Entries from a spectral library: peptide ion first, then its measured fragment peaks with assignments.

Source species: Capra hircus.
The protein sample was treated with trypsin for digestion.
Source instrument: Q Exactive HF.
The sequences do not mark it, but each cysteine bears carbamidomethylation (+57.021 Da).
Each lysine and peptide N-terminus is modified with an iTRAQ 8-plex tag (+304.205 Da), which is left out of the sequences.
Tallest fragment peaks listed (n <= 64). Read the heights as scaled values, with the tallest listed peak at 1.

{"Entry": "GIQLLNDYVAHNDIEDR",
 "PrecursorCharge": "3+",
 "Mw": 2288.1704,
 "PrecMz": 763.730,
 "msms": [[101.07, 0.131, "imm. Q"], [102.05, 0.095, "imm. E"], [106.84, 0.058], [110.07, 1.000, "imm. H"], [129.07, 0.107], [133.04, 0.060], [136.08, 0.377, "imm. Y"], [141.09, 0.093], [145.10, 0.124], [147.11, 0.237], [157.47, 0.063], [159.11, 0.106], [163.11, 0.097], [171.16, 0.084], [171.18, 0.067], [175.12, 0.486, "y1"], [201.18, 0.299], [203.18, 0.224], [205.19, 0.100], [209.10, 0.110, "int. AH"], [219.19, 0.174], [221.19, 0.085], [227.42, 0.161], [232.14, 0.155], [252.11, 0.074, "int. HN"], [276.17, 0.117], [290.14, 0.128, "y2"], [302.19, 0.079], [305.21, 0.095, "whole tag"], [323.22, 0.112], [343.16, 0.077], [358.73, 0.064], [362.23, 0.258, "b1"], [418.29, 0.101], [447.32, 0.091, "a2"], [449.70, 0.088, "y7^2"], [451.32, 0.109], [475.31, 0.281, "b2"], [532.27, 0.169, "y4"], [565.35, 0.080], [603.37, 0.553, "b3"], [676.38, 0.077], [716.45, 0.265, "b4"], [761.35, 0.229, "y6"], [898.39, 0.151, "y7"], [969.44, 0.274, "y8"], [1058.61, 0.189, "b7"]]}
Probability correct: 0.99